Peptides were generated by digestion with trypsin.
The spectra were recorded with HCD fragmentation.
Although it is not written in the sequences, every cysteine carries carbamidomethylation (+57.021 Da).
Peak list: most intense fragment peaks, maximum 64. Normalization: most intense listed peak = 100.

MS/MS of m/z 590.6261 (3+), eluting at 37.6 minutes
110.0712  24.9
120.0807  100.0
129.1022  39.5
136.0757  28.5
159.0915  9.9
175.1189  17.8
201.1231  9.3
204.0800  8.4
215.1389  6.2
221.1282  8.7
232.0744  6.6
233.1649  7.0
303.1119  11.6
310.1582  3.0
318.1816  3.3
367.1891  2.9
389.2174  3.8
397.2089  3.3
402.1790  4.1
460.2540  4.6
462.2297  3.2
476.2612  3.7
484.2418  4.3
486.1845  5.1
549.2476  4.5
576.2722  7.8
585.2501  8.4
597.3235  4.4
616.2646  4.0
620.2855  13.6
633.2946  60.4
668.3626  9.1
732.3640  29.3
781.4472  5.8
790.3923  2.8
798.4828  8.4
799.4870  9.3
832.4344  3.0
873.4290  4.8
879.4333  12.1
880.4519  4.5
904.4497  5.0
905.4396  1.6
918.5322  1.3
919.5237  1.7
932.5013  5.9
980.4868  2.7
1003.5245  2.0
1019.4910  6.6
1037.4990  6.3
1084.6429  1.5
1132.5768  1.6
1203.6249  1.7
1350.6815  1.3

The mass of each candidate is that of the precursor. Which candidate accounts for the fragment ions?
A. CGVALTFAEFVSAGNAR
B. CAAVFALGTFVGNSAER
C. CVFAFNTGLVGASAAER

CAAVFALGTFVGNSAER, option B.

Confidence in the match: 99%
Fragment annotation:
120.0807: imm F
175.1189: y1
204.0800: a2
232.0744: b2
303.1119: b3
318.1816: AVF internal
389.2174: AAVF internal
402.1790: b4
462.2297: y4
549.2476: b5
576.2722: y5
616.2646: y6-NH3
620.2855: b6
633.2946: y6
732.3640: y7
790.3923: b8
873.4290: b9-H2O
879.4333: y8
980.4868: y9
1019.4910: y10-H2O
1037.4990: y10
1132.5768: y11-H2O
1350.6815: y13-H2O